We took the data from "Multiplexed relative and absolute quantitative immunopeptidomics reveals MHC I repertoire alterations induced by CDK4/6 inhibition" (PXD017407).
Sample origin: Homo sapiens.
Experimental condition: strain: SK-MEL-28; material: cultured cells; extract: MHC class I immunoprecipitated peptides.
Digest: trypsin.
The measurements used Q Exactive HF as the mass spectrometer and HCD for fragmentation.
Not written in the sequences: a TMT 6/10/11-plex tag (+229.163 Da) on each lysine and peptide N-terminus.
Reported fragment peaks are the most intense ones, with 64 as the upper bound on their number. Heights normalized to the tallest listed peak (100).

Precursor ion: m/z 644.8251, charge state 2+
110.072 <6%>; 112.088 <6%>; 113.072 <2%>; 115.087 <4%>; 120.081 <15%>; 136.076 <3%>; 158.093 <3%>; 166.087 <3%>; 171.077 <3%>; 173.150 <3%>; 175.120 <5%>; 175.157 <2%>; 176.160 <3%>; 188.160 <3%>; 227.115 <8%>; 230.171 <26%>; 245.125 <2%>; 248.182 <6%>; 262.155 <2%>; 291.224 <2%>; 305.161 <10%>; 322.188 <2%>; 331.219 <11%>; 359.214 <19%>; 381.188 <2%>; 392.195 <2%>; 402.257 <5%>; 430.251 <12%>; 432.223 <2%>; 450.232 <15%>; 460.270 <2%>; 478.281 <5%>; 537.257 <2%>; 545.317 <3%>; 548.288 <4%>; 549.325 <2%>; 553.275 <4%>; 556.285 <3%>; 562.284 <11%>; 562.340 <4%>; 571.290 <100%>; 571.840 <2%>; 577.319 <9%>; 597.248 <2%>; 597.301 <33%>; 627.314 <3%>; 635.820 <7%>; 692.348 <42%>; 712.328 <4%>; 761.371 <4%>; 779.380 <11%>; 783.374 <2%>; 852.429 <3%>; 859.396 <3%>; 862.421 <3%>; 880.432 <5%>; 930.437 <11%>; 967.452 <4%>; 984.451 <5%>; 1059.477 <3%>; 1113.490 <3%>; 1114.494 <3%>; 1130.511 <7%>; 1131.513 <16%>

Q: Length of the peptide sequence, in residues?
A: Residues: 9.

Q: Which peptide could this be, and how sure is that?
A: EAFDSTSRF [99%]

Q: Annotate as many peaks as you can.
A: 166.087 is y1 | 322.188 is y2 | 597.301 is y5 | 712.328 is y6 | 859.396 is y7 | 930.437 is y8 | 359.214 is b1 | 430.251 is b2 | 577.319 is b3 | 692.348 is b4 | 779.380 is b5 | 880.432 is b6 | 967.452 is b7 | 562.284 is b8²⁺ | 305.161 is y2-NH3 | 392.195 is y3-NH3 | 761.371 is b5-H2O | 862.421 is b6-H2O | 553.275 is b8-H2O²⁺ | 331.219 is a1 | 402.257 is a2 | 549.325 is a3 | 852.429 is a6 | 635.820 is precursor-H2O²⁺ | 432.223 is internal STSR | 112.088 is imm(R-NH3) | 120.081 is imm(F) | 230.171 is intact tag